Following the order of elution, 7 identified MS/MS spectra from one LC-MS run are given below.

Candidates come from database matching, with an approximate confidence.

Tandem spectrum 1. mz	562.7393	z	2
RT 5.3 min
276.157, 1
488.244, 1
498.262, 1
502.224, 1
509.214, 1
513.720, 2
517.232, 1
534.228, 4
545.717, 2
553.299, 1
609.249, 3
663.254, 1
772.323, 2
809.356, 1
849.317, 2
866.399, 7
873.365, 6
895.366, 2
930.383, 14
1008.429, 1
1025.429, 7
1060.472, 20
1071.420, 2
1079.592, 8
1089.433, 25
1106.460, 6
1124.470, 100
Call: GHGTYM[Oxidation]GEEK
Probability: 90%
Other candidates: none in contention
Peak labels: y2 = 276.157; y5 = 609.249; y6 = 772.323; y7 = 873.365; y8 = 930.383; y9^2+ = 534.228; b6 = 663.254; b8 = 849.317; y9-CH4SO^2+ = 502.224; parent = 1124.470

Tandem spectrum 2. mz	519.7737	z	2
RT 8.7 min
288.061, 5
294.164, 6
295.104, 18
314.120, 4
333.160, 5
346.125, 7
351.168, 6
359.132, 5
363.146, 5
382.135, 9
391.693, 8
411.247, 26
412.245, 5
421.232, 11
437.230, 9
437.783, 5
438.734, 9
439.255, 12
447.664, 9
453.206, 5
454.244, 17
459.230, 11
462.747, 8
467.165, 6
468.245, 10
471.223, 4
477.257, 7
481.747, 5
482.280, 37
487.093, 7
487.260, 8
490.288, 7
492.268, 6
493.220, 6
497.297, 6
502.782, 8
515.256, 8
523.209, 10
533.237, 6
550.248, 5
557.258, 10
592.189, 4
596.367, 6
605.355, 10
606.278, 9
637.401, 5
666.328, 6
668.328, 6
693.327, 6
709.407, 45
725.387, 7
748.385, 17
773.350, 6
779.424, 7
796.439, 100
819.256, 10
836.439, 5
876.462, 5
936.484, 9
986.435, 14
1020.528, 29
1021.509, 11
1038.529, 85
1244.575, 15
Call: NQSNLAVHR
Probability: 98%
Other candidates: none in contention
Peak labels: y3 = 411.247; y4 = 482.280; y6 = 709.407; y7 = 796.439; y8^2+ = 462.747; b5 = 557.258; y2-H2O = 294.164; y7-NH3 = 779.424; y8-NH3^2+ = 454.244

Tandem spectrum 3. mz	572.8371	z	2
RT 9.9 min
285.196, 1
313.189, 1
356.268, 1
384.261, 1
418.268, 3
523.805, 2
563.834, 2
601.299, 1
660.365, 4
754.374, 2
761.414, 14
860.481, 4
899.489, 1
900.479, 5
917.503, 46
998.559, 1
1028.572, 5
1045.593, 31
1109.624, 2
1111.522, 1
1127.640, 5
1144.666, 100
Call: VKGVTNQTGLK
Probability: 99%
Other candidates: none in contention
Peak labels: y4 = 418.268; y6 = 660.365; y7 = 761.414; y8 = 860.481; y9 = 917.503; y10 = 1045.593; b4 = 384.261; b10 = 998.559; y9-H2O = 899.489; y9-NH3 = 900.479; y10-NH3 = 1028.572; parent-H2O^2+ = 563.834; parent = 1144.666

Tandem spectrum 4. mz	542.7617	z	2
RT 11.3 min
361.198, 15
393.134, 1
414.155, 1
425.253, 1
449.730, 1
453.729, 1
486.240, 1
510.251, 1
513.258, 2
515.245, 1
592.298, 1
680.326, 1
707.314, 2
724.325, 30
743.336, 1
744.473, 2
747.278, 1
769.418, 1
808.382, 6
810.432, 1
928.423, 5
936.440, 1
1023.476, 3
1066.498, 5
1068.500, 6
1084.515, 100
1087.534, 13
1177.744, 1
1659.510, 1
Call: RPPEEDWR
Probability: 85%
Other candidates: none in contention
Peak labels: y2 = 361.198; y7 = 928.423; b6 = 724.325; parent = 1084.515

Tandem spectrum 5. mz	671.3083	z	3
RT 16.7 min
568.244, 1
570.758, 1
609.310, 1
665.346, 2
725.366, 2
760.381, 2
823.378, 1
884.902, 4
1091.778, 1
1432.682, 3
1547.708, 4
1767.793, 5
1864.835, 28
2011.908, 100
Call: FPGYDSESKEFNAEVHR
Probability: 90%
Other candidates: none in contention
Peak labels: y6 = 725.366; y12 = 1432.682; y13 = 1547.708; y15 = 1767.793; y16 = 1864.835; parent = 2011.908

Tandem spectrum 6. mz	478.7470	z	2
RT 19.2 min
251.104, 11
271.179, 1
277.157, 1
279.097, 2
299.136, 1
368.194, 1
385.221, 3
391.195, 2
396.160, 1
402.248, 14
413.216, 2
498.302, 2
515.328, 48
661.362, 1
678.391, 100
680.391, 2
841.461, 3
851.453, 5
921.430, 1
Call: DYYINIR
Probability: 99%
Other candidates: none in contention
Peak labels: y3 = 402.248; y4 = 515.328; y5 = 678.391; y6 = 841.461; b2 = 279.097; y2-NH3 = 271.179; y3-NH3 = 385.221; y4-NH3 = 498.302; y5-NH3 = 661.362; a2 = 251.104; internal-YIN = 391.195

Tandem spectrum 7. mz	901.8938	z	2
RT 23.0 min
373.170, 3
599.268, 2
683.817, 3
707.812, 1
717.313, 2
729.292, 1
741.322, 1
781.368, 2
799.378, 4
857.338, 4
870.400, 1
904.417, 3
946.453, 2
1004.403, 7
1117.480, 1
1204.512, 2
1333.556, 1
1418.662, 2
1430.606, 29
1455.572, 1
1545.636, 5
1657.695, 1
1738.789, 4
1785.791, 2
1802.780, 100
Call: GSLDPESIFEM[Oxidation]M[Oxidation]ETGK
Probability: 90%
Other candidates: none in contention
Peak labels: y7 = 857.338; y8 = 1004.403; y9 = 1117.480; y10 = 1204.512; y11 = 1333.556; y12 = 1430.606; y13 = 1545.636; b4 = 373.170; b6 = 599.268; b8 = 799.378; b9 = 946.453; b8-H2O = 781.368; parent = 1802.780

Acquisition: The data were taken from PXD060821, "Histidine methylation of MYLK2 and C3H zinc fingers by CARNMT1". Species listed for the study: Caenorhabditis elegans and Homo sapiens. The peptides result from digestion with trypsin. The instrument used was timsTOF Pro.